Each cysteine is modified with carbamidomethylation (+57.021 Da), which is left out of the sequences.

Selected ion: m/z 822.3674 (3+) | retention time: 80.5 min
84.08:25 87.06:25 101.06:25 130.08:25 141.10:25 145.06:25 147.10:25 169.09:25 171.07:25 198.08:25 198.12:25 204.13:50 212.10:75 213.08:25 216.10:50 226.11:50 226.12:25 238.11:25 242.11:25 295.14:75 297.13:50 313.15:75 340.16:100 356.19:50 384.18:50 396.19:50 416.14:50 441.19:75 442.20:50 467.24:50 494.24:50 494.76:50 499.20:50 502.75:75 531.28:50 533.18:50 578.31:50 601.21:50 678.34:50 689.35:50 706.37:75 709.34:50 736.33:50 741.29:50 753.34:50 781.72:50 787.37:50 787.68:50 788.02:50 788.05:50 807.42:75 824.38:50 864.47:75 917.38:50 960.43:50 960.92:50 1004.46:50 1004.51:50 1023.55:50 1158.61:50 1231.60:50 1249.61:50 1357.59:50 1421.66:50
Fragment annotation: none
Proposed sequence: unidentified
Measured neutral mass: 2464.080 Da

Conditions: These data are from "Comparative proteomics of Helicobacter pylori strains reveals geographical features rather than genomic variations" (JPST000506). Sample details: organism: Helicobacter pylori. enzyme=trypsin. Expect fragment mass errors of up to 0.5 m/z.